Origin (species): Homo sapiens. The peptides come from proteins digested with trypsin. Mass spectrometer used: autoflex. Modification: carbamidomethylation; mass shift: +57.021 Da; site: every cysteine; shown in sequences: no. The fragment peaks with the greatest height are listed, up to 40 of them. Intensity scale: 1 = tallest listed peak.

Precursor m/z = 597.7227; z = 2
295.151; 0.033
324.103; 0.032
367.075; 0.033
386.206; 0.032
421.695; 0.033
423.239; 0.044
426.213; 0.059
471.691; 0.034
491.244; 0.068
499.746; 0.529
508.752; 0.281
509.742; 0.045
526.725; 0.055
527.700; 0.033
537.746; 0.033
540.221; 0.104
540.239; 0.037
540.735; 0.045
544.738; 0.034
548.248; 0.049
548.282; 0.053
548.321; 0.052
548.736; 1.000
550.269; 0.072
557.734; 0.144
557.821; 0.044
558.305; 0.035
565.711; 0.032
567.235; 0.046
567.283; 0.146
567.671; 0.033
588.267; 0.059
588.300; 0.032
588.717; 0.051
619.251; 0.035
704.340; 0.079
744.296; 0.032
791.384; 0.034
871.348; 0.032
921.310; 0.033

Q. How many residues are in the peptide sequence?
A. Number of residues: 9.

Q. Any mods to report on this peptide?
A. Yes. Mods: phosphorylation on S2 and phosphorylation on S3.

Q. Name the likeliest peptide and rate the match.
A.
#1 RS(ph)S(ph)HGSFTR, 98%

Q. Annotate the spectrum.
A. b2 324.103 | prec-H3PO4++ 548.736 | y5 567.283 | prec-H2O++ 588.717 | y6 704.340 | y7 871.348

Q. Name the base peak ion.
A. Peak at m/z 548.736, assigned prec-H3PO4++: the whole peptide after loss of phosphoric acid.

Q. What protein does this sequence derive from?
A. Rho guanine nucleotide exchange factor 17 (ARHGEF17, Q96PE2), residues 1715 to 1723.

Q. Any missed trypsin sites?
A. missed=1; after R1.